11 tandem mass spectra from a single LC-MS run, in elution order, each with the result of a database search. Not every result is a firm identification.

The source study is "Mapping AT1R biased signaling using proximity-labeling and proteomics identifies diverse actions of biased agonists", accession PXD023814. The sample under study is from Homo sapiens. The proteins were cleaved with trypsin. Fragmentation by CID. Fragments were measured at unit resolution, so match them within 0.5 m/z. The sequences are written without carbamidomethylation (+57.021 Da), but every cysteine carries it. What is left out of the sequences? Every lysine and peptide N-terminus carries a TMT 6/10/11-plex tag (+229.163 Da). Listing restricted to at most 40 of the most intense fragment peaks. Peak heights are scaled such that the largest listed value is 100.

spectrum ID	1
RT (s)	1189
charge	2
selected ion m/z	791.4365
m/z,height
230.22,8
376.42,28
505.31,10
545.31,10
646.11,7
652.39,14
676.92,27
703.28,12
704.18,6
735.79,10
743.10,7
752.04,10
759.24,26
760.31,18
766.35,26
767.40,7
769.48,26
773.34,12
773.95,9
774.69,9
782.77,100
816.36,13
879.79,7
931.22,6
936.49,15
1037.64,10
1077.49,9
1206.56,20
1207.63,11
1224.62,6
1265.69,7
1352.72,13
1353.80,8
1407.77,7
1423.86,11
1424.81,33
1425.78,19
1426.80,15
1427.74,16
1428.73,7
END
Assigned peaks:
376.42	y1 +K
505.31	y2 +E
652.39	y3 +F
766.35	y4 +N
936.49	y6 +GI
1037.64	y7 +T
1265.69	y10 +GGN
545.31	b4
703.28	b6 +TG
816.36	b7 +I
1077.49	b9 +NF
1206.56	b10 +E
782.77	precursor-H2O++
704.18	b6 iso1
767.40	y4 iso1
1207.63	b10 iso1
Suggested sequence: SGGNTGINFEK - very strong

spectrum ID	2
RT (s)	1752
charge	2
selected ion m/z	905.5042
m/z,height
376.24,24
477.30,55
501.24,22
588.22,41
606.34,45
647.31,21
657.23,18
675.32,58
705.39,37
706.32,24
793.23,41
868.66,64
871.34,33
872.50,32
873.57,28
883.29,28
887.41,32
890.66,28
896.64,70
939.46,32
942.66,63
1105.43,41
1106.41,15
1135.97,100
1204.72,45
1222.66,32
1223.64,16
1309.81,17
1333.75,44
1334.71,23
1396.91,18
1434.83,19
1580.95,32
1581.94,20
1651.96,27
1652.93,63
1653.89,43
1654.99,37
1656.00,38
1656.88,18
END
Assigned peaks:
376.24	y1 +K
477.30	y2 +T
606.34	y3 +E
705.39	y4 +V
868.66	y5 +Y
939.46	y6 +A
1135.97	y8 +PV
1222.66	y9 +S
1309.81	y10 +S
1396.91	y11 +S
501.24	b3 +PSS
588.22	b4 +S
675.32	b5 +S
871.34	b7 +PV
942.66	b8 +A
1105.43	b9 +Y
1204.72	b10 +V
1333.75	b11 +E
1434.83	b12 +T
657.23	b5-H2O
647.31	a5
896.64	precursor-H2O++
1106.41	b9 iso1
1223.64	y9 iso1
1334.71	b11 iso1
Suggested sequence: PSSSSPVAYVETK - very strong

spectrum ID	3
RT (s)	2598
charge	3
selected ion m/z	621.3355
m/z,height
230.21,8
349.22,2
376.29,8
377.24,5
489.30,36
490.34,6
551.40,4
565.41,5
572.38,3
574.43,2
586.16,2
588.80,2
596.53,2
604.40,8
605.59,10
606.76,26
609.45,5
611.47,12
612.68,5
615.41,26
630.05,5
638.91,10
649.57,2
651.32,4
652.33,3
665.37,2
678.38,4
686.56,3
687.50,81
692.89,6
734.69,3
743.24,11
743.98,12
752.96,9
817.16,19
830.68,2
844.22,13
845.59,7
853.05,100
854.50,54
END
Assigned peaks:
376.29	y1 +K
489.30	y2 +L
604.40	y3 +D
605.59	y9++
649.57	y10++ +S
692.89	y11++ +S
565.41	b3 +FTS
630.05	b10++
687.50	b11++ +D
678.38	b11-H2O++
349.22	a1
615.41	precursor-H2O+++
490.34	y2 iso1
Suggested sequence: FTSSPGLSTEDLK, carrying a sodium ion in place of a proton (+21.982 Da) at an undetermined site - strong

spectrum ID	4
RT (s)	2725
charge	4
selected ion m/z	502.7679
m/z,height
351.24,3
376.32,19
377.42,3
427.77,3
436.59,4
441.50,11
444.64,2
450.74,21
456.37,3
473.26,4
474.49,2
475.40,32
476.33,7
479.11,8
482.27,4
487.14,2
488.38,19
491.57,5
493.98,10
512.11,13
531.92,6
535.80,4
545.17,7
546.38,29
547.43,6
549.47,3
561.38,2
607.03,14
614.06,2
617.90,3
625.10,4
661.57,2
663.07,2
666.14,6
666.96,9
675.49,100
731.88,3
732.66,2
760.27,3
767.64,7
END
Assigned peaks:
376.32	y1 +K
475.40	y2 +V
546.38	y3 +A
456.37	y6++ +DHL
531.92	y7++ +E(na)
607.03	b8++
675.49	b9++ +H
731.88	b10++ +L
377.42	y1 iso1
476.33	y2 iso1
547.43	y3 iso1
Suggested sequence: SLTNDWEDHLAVK + a sodium ion in place of a proton (+21.982 Da) (site open) - strong

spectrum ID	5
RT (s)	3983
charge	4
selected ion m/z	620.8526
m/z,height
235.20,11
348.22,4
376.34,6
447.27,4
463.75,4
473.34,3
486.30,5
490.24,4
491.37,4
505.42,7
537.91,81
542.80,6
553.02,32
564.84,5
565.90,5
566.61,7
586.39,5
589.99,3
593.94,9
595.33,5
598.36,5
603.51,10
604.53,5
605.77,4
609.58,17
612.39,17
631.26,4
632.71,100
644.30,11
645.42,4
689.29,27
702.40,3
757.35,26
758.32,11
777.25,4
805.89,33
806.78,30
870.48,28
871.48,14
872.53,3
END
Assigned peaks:
376.34	y1 +K
490.24	y2 +N
603.51	y3 +L
702.40	y4 +V
632.71	y9++
689.29	y10++ +I
805.89	y12++ +PH
537.91	y12+++
644.30	b4
870.48	b6 +II
553.02	b8++ +PH
609.58	b9++ +I
473.34	y2-NH3
586.39	y3-NH3
757.35	b5 or y11++
604.53	y3 iso1
645.42	b4 iso1
871.48	b6 iso1
Suggested sequence: LDGEIIPHIPANQEVLNK, carrying a sodium ion in place of a proton (+21.982 Da) at an undetermined site - strong

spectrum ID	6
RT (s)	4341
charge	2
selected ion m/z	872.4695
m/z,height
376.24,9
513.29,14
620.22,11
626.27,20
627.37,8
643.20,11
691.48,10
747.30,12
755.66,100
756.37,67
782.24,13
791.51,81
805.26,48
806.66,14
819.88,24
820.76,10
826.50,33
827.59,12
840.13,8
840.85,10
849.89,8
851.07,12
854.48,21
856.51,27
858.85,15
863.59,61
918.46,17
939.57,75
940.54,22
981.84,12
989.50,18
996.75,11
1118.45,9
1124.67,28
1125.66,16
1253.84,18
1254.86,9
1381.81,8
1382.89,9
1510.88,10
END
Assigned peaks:
620.22	y6
805.26	y8 +GQ
918.46	y9 +L
989.50	y10 +A
1118.45	y11 +E
513.29	b3 +GLL
626.27	b4 +L
755.66	b5 +E
826.50	b6 +A
939.57	b7 +L
996.75	b8 +G
1124.67	b9 +Q
1253.84	b10 +E
1381.81	b11 +Q
1510.88	b12 +E
863.59	precursor-H2O++
627.37	b4 iso1
827.59	b6 iso1
940.54	b7 iso1
1125.66	b9 iso1
1254.86	b10 iso1
1382.89	b11 iso1
Suggested sequence: GLLLEALGQEQEAGS - very strong

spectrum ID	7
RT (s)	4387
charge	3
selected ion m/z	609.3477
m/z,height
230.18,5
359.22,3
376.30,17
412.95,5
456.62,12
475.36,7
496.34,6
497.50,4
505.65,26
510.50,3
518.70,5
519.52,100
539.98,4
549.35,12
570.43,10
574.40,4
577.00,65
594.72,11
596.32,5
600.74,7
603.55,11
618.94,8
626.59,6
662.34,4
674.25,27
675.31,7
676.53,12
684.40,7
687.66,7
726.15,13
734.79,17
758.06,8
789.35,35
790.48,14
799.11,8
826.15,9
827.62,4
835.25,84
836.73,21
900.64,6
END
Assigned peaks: none
Suggested sequence: no confident match

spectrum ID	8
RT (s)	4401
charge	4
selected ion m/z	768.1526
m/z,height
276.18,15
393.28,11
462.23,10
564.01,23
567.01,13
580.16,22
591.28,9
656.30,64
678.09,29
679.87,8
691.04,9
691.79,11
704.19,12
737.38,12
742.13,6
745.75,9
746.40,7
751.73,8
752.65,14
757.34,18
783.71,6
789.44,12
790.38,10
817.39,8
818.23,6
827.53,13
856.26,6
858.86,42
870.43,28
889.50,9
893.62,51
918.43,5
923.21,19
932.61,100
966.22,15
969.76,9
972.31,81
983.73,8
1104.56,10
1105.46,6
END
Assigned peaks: none
Suggested sequence: no reliable match

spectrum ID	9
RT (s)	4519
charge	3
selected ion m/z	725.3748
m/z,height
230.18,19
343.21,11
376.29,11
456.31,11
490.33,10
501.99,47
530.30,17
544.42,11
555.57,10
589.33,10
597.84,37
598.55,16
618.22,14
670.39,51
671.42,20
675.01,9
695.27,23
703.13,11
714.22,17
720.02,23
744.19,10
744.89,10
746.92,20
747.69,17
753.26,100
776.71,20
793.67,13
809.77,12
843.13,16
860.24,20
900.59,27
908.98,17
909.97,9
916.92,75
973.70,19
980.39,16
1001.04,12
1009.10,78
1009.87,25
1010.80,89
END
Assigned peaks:
376.29	y1 +K
490.33	y2 +N
589.33	y3 +V
980.39	y6 +MEM
753.26	y10++
860.24	y12++ +VD
916.92	y13++ +L
343.21	b1 +I
456.31	b2 +L
670.39	b4 +VD
597.84	b8++
793.67	b11++ +MEM
843.13	b12++ +V
671.42	b4 iso1
Suggested sequence: ILVDNLCDMEMVNK with a sodium ion in place of a proton (+21.982 Da); the site is not settled - strong

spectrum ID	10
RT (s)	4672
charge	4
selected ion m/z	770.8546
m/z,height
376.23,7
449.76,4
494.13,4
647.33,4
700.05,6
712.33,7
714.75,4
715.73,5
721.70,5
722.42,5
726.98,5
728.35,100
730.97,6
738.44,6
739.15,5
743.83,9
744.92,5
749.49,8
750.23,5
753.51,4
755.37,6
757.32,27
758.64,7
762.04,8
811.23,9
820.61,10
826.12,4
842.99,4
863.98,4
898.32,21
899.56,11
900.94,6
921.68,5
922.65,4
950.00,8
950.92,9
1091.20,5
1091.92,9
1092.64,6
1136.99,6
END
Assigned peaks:
820.61	y14++
863.98	y15++ +S
950.00	y17++ +GD
1091.92	y19++ +PW
728.35	y19+++
757.32	y20+++ +S
712.33	b4
811.23	b5 +V
898.32	b6 +S
Suggested sequence: MMYGVSPWGDSPIDFEDSAHVPCPR as its M+1 isotope - strong

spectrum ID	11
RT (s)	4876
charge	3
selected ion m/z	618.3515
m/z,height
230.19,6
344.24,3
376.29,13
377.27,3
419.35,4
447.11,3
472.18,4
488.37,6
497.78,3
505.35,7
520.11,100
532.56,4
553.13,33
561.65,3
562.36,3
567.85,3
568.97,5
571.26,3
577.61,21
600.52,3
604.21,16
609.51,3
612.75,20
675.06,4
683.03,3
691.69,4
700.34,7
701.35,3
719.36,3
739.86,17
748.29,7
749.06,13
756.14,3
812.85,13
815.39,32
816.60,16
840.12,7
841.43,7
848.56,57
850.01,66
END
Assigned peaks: none
Suggested sequence: unknown